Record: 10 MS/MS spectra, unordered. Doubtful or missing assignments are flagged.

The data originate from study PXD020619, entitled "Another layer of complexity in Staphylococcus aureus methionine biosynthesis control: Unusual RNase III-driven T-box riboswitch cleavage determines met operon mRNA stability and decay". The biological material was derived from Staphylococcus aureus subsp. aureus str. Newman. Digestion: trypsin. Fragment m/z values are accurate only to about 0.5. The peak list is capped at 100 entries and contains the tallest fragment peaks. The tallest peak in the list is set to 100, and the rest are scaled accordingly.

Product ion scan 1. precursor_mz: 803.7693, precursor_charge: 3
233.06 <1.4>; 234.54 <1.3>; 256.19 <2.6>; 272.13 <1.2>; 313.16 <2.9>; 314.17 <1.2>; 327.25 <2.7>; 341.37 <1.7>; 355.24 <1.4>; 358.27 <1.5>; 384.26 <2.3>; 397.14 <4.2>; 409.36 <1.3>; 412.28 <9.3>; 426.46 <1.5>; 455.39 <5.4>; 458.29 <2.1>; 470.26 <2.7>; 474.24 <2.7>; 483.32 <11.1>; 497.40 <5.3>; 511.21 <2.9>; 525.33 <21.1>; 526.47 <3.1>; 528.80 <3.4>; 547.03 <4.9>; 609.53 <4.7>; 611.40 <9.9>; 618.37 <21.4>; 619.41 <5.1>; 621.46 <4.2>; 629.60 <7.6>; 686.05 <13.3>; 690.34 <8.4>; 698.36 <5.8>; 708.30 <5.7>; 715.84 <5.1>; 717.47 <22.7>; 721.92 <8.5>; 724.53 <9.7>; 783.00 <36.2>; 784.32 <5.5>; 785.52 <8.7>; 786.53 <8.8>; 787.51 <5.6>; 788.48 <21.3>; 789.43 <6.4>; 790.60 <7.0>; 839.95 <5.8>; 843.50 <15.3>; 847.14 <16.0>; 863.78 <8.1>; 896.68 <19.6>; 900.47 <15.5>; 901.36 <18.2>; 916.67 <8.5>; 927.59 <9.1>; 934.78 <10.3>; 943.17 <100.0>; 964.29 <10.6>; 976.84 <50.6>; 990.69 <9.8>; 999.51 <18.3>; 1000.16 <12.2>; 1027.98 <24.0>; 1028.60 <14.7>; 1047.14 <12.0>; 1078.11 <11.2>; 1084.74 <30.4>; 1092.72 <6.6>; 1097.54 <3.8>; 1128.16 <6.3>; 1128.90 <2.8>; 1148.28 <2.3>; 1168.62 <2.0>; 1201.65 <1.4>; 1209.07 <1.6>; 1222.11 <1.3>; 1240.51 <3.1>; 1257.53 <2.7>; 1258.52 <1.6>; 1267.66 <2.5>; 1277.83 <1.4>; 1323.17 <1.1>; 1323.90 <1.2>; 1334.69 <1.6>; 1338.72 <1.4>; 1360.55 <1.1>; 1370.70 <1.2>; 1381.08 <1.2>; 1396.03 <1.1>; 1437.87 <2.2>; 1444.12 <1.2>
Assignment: AIAVGIPGIQVDGMDALAVYQATK(+8.01)
Est. probability: 99%
Other candidates: none in contention
Chemical formula: C101[13C]6H177N25[15N]2O33S; Calculated mass: 2408.2865 Da; Measured neutral mass: 2408.286 Da
Labelled peaks:
m/z 327.25: y3
m/z 455.39: y4
m/z 618.37: y5
m/z 717.47: y6
m/z 788.48: y7
m/z 943.17: y18^2
m/z 999.51: y19^2
m/z 1027.98: y20^2
m/z 355.24: b4
m/z 412.28: b5
m/z 525.33: b6
m/z 1437.87: b15
m/z 847.14: b18^2
m/z 896.68: b19^2
m/z 1128.16: b23^2
m/z 990.69: y19-18^2
m/z 384.26: a5
m/z 497.40: a6
m/z 526.47: b6 iso1
m/z 619.41: y5 iso1
m/z 789.43: y7 iso1

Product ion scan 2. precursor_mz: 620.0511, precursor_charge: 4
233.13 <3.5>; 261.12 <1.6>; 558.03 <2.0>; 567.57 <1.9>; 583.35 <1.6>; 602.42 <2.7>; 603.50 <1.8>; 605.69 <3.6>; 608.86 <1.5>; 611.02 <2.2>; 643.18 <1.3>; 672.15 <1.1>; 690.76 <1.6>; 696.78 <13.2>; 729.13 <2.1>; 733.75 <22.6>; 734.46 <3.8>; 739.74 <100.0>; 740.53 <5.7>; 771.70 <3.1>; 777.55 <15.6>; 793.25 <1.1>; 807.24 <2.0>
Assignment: unassigned
Measured neutral mass: 2476.175 Da

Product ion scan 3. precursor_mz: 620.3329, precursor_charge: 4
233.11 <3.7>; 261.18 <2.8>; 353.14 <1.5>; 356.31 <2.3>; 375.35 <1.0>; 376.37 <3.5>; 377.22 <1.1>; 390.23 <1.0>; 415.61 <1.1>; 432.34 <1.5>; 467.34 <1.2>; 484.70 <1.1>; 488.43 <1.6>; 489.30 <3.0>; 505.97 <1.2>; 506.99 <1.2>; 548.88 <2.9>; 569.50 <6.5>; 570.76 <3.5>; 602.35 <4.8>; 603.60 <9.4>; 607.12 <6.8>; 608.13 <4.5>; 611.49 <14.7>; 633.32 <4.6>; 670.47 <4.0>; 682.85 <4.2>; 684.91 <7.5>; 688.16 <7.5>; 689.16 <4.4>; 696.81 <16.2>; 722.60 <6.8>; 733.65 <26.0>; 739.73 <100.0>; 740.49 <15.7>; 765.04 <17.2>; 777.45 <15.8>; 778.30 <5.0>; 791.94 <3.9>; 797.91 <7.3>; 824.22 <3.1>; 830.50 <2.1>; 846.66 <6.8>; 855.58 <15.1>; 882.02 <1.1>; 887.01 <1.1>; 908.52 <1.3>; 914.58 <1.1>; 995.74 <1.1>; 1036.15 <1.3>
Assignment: WTAPLTVDETVYAQSLTDK(+8.01)PVK(+8.01)
Est. probability: 90%
Other candidates: none in contention
Chemical formula: C100[13C]12H176N22[15N]4O36; Calculated mass: 2477.3025 Da; Measured neutral mass: 2477.302 Da
Labelled peaks:
m/z 602.35: y5
m/z 633.32: y11^2
m/z 682.85: y12^2
m/z 733.65: y13^2
m/z 797.91: y14^2
m/z 855.58: y15^2
m/z 765.04: y21^3
m/z 569.50: b5
m/z 670.47: b6
m/z 846.66: y15-18^2

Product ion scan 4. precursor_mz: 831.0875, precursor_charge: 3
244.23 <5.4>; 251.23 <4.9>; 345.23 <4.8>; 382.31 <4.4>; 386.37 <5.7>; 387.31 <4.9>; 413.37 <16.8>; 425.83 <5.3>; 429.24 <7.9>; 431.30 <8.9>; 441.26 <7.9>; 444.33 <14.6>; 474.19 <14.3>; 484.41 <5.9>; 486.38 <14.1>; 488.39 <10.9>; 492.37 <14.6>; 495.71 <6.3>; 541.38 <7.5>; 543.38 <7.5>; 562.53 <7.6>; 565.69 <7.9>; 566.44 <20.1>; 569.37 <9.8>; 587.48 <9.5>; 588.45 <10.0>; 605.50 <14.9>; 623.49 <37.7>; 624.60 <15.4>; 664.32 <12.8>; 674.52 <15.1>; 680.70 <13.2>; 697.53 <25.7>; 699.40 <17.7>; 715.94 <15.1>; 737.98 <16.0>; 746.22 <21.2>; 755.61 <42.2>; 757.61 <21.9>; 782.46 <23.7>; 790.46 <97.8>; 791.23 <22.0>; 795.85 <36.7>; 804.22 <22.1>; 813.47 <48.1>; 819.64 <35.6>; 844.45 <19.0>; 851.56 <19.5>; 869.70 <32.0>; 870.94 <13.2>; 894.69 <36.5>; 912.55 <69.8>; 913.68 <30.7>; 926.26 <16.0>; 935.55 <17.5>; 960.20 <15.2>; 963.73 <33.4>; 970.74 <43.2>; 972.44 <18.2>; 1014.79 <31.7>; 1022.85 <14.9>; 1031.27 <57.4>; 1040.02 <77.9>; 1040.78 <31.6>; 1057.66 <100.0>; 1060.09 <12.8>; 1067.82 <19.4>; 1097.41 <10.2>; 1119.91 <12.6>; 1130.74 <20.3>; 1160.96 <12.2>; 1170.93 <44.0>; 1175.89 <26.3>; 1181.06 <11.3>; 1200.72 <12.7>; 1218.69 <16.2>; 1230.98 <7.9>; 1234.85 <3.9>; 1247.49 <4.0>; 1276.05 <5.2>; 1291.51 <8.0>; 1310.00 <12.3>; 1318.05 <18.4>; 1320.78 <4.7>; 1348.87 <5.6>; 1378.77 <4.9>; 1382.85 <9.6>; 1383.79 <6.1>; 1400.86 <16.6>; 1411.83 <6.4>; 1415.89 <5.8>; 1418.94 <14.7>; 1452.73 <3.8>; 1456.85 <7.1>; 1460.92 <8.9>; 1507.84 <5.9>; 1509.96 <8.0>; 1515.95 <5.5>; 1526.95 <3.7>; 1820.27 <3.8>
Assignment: ITVVPSDSIPADQEGMDIGPNTVK(+8.01)
Est. probability: 90%
Other candidates: none in contention
Chemical formula: C100[13C]6H175N25[15N]2O39S; Calculated mass: 2490.2403 Da; Measured neutral mass: 2490.241 Da
Labelled peaks:
m/z 566.44: y5
m/z 623.49: y6
m/z 851.56: y8
m/z 1411.83: y13
m/z 790.46: y15^2
m/z 1040.02: y20^2
m/z 413.37: b4
m/z 912.55: b9
m/z 1452.73: b14
m/z 1509.96: b15
m/z 755.61: b15^2
m/z 963.73: b19^2
m/z 1119.91: b22^2
m/z 605.50: y6-18
m/z 697.53: y13-18^2
m/z 1031.27: y20-18^2
m/z 894.69: b9-18
m/z 869.70: b17-18^2
m/z 926.26: b18-18^2
m/z 1060.09: b21-18^2
m/z 569.37: a6
m/z 624.60: y6 iso1
m/z 913.68: b9 iso1

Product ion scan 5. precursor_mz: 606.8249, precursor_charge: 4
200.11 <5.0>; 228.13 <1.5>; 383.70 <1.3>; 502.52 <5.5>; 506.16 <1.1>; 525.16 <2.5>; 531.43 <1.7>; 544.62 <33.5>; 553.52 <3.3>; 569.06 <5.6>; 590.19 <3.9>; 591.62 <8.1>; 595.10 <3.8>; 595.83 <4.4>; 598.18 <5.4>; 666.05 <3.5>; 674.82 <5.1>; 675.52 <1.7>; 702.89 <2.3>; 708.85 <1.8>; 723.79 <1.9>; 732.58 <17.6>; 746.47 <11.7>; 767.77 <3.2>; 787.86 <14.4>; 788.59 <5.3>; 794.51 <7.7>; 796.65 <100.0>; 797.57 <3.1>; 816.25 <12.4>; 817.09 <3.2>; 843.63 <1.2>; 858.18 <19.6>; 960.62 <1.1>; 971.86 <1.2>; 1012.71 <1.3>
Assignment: TSIQHAGVPWEIGLAETHQTLK(+8.01)
Est. probability: 70%
Other candidates: none in contention
Measured neutral mass: 2423.270 Da
Labelled peaks:
m/z 553.52: y10^2
m/z 674.82: y12^2
m/z 767.77: y13^2
m/z 816.25: y14^2
m/z 544.62: y14^3
m/z 746.47: y20^3
m/z 794.51: b8

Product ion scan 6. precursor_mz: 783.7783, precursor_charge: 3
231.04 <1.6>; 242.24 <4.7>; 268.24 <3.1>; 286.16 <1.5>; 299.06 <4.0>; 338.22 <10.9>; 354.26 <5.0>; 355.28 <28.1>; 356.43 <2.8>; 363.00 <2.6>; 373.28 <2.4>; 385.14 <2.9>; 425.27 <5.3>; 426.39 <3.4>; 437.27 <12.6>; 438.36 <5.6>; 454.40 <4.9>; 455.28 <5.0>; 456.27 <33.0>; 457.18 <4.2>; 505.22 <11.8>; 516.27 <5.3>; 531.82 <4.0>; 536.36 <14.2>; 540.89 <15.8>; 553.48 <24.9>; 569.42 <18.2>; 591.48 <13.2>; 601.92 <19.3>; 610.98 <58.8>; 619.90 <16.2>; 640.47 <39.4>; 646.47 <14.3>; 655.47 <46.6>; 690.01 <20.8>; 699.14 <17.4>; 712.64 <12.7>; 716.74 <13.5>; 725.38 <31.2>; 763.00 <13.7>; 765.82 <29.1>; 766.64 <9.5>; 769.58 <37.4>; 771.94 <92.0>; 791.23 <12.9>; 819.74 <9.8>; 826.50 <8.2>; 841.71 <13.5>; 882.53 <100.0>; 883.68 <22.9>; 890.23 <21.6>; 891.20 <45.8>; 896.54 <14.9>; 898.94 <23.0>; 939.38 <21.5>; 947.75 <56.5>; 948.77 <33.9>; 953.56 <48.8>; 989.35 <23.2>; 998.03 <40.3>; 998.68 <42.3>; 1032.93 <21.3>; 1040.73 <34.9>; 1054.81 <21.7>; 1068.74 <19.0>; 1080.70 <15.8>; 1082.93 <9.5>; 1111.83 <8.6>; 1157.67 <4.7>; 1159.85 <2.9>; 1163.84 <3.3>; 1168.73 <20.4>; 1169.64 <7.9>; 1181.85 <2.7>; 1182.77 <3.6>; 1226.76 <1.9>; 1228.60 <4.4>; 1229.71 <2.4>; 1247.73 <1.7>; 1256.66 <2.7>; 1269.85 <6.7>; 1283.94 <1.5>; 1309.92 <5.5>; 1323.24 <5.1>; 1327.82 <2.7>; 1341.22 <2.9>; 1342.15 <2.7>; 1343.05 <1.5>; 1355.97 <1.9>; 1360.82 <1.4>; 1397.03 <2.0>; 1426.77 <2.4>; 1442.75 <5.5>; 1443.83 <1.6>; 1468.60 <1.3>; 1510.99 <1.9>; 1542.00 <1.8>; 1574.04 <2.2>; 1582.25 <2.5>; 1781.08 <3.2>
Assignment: QIIVVDPMLATGASAIEAITSLK(+8.01)
Est. probability: 99%
Other candidates: none in contention
Chemical formula: C98[13C]6H181N23[15N]2O33S; Calculated mass: 2348.3116 Da; Measured neutral mass: 2348.313 Da
Labelled peaks:
m/z 268.24: y2
m/z 456.27: y4
m/z 569.42: y5
m/z 640.47: y6
m/z 769.58: y7
m/z 882.53: y8
m/z 953.56: y9
m/z 1040.73: y10
m/z 1111.83: y11
m/z 1168.73: y12
m/z 1269.85: y13
m/z 841.71: y17^2
m/z 898.94: y18^2
m/z 1054.81: y21^2
m/z 242.24: b2
m/z 454.40: b4
m/z 553.48: b5
m/z 896.54: b8
m/z 1080.70: b10
m/z 540.89: b10^2
m/z 1181.85: b11
m/z 591.48: b11^2
m/z 619.90: b12^2
m/z 1309.92: b13
m/z 655.47: b13^2
m/z 699.14: b14^2
m/z 791.23: b16^2
m/z 1781.08: b18
m/z 891.20: b18^2
m/z 947.75: b19^2
m/z 890.23: y18-18^2
m/z 437.27: b4-17
m/z 536.36: b5-17
m/z 1163.84: b11-18
m/z 610.98: b12-18^2
m/z 646.47: b13-18^2
m/z 690.01: b14-18^2
m/z 725.38: b15-18^2
m/z 1032.93: b21-18^2
m/z 338.22: b3-17 or y3-17
m/z 355.28: y3 or b3
m/z 989.35: b20-18^2 or y20-18^2
m/z 998.03: y20^2 or b20^2
m/z 457.18: y4 iso1
m/z 883.68: y8 iso1
m/z 1169.64: y12 iso1

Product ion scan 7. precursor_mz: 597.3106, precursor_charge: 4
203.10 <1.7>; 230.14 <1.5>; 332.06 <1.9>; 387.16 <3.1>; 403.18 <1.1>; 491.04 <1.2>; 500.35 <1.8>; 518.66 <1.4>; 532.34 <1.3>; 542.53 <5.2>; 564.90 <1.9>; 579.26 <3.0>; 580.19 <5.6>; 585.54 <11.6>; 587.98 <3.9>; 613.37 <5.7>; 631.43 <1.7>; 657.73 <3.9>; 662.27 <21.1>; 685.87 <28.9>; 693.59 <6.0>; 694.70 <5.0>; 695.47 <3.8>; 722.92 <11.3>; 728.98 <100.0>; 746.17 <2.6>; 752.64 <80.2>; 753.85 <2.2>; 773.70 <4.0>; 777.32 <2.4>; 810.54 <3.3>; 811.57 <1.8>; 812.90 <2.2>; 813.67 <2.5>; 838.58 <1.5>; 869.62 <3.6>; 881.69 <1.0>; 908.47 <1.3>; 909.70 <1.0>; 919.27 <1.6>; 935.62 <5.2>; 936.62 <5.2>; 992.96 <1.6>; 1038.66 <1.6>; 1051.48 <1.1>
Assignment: MAEAFVLAHELGHAGHFTLAQK(+8.01)
Est. probability: 99%
Other candidates: none in contention
Chemical formula: C102[13C]6H164N28[15N]2O29S; Calculated mass: 2385.2143 Da; Measured neutral mass: 2385.213 Da
Labelled peaks:
m/z 587.98: y11^2
m/z 777.32: y14^2
m/z 812.90: y15^2
m/z 542.53: y15^3
m/z 869.62: y16^2
m/z 580.19: y16^3
m/z 662.27: y18^3
m/z 685.87: y19^3
m/z 728.98: y20^3
m/z 752.64: y21^3
m/z 722.92: y20-18^3

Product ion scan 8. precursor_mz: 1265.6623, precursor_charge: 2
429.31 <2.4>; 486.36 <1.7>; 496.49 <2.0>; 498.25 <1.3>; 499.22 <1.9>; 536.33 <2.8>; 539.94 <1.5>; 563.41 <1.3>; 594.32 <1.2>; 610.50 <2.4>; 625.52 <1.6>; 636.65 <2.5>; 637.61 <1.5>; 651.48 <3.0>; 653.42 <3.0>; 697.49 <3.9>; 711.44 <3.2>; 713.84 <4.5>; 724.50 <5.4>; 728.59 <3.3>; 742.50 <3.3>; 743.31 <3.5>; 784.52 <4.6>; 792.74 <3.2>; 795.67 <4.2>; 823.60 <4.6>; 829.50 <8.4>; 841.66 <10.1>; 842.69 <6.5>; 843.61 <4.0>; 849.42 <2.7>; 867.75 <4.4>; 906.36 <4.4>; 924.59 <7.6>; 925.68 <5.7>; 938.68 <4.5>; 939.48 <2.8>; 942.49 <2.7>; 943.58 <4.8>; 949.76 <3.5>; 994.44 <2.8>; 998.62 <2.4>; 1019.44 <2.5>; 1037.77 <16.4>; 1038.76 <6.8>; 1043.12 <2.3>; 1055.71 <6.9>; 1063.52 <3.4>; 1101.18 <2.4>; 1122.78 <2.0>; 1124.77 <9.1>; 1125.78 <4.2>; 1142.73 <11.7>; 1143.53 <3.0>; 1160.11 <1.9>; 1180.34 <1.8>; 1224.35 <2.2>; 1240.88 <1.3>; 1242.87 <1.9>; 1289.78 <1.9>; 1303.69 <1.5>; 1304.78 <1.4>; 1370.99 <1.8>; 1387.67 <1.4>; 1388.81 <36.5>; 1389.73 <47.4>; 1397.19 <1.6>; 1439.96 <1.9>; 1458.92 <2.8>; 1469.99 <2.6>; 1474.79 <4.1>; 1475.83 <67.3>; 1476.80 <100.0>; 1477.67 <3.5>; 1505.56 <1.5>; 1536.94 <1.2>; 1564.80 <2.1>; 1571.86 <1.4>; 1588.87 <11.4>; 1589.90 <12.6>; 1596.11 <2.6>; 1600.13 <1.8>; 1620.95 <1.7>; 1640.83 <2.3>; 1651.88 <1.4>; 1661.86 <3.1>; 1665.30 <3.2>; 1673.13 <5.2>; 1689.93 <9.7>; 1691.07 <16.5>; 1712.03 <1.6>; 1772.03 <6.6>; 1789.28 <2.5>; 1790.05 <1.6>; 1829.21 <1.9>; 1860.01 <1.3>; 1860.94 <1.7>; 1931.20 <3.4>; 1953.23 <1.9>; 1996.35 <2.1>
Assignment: SLLDIEAVTLSPNDLYTWSSGIK(+8.01)
Est. probability: 90%
Other candidates: none in contention
Chemical formula: C108[13C]6H180N24[15N]2O38; Calculated mass: 2529.3094 Da; Measured neutral mass: 2529.310 Da
Labelled peaks:
m/z 1388.81: y12
m/z 1475.83: y13
m/z 1588.87: y14
m/z 1689.93: y15
m/z 429.31: b4
m/z 742.50: b7
m/z 841.66: b8
m/z 942.49: b9
m/z 1055.71: b10
m/z 1142.73: b11
m/z 1772.03: y16-17
m/z 653.42: b6-18
m/z 724.50: b7-18
m/z 823.60: b8-18
m/z 924.59: b9-18
m/z 1037.77: b10-18
m/z 1124.77: b11-18
m/z 842.69: b8 iso1
m/z 925.68: b9-18 iso1
m/z 1038.76: b10-18 iso1
m/z 1125.78: b11-18 iso1
m/z 1589.90: y14 iso1

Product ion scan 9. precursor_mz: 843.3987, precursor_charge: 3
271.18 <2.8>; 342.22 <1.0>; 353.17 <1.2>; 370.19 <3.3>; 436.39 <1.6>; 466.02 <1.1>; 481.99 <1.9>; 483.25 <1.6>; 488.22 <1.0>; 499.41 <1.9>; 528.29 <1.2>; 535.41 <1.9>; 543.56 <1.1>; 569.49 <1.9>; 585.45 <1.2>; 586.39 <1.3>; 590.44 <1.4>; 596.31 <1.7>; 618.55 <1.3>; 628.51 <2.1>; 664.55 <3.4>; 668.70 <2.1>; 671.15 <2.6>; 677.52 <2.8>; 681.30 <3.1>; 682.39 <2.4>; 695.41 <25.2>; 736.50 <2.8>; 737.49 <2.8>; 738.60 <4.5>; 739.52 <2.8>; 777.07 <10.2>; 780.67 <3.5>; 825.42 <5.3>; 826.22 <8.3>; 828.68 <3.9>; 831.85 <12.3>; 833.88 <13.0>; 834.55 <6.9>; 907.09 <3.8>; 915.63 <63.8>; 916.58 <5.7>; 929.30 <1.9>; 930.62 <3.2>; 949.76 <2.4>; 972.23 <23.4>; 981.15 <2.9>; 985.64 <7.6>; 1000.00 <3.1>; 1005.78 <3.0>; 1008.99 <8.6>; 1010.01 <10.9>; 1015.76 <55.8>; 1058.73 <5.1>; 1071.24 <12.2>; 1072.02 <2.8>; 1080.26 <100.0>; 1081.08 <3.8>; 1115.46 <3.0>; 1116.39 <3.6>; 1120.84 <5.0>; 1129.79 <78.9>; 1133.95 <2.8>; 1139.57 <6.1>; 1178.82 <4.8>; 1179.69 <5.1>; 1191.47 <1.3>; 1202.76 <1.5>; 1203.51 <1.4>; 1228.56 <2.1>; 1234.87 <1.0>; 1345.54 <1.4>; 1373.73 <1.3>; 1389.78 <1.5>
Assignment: GNVVESIYNYPTHQTFFSSSDK(+8.01)
Est. probability: 99%
Other candidates: none in contention
Chemical formula: C107[13C]6H162N26[15N]2O38; Calculated mass: 2527.1747 Da; Measured neutral mass: 2527.174 Da
Labelled peaks:
m/z 825.42: y7
m/z 695.41: y12^2
m/z 777.07: y13^2
m/z 833.88: y14^2
m/z 915.63: y15^2
m/z 972.23: y16^2
m/z 1015.76: y17^2
m/z 677.52: y17^3
m/z 1080.26: y18^2
m/z 1129.79: y19^2
m/z 271.18: b3
m/z 370.19: b4
m/z 1139.57: b10
m/z 1071.24: y18-18^2
m/z 681.30: b7-18

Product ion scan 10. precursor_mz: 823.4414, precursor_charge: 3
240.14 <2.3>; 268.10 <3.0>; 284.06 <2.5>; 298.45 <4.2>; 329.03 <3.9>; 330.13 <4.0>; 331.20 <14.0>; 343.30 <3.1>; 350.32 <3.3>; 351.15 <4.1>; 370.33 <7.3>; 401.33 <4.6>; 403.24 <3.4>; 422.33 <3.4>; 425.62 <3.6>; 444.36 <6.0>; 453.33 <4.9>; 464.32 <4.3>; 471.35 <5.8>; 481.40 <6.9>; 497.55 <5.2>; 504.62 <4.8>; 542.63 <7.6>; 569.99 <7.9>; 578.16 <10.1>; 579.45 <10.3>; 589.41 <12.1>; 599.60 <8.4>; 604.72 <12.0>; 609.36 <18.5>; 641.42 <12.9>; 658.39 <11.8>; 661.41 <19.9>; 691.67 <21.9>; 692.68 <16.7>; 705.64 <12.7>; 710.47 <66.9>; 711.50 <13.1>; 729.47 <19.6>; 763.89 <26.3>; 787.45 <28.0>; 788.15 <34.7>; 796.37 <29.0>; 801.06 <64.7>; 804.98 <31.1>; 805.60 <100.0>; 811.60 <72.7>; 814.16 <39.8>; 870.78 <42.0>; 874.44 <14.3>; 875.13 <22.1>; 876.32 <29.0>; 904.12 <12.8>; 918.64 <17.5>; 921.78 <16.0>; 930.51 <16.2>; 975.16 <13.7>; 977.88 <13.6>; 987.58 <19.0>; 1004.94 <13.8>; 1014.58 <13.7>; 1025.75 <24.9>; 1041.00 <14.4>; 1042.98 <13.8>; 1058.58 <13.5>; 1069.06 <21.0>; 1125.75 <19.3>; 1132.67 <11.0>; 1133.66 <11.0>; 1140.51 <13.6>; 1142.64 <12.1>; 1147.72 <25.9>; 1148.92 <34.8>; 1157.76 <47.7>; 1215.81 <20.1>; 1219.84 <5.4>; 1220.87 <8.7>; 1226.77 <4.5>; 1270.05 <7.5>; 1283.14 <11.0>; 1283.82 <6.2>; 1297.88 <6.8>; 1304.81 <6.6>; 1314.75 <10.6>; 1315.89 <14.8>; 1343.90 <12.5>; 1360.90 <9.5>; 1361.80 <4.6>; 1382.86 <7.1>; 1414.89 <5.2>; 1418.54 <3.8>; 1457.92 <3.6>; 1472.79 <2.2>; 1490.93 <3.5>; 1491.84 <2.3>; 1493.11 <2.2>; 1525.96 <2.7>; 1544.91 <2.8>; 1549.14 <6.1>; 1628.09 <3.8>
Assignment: ALFSTISDR(+10.01)DVQGGSTITQQVVK(+8.01)
Est. probability: 99%
Other candidates: none in contention
Chemical formula: C93[13C]12H176N24[15N]6O37; Calculated mass: 2467.3037 Da; Measured neutral mass: 2467.302 Da
Labelled peaks:
m/z 481.40: y4
m/z 609.36: y5
m/z 710.47: y6
m/z 1125.75: y11
m/z 875.13: y16^2
m/z 918.64: y17^2
m/z 975.16: y18^2
m/z 1025.75: y19^2
m/z 1142.64: y21^2
m/z 1215.81: b11
m/z 1343.90: b12
m/z 1457.92: b14
m/z 729.47: b14^2
m/z 1544.91: b15
m/z 930.51: b18^2
m/z 1058.58: b20^2
m/z 1157.76: b22^2
m/z 464.32: y4-17
m/z 805.60: y7-18
m/z 1133.66: y21-18^2
m/z 401.33: b4-18
m/z 599.60: b11-18^2
m/z 1382.86: b13-18
m/z 921.78: b18-18^2
m/z 1148.92: b22-18^2
m/z 711.50: y6 iso1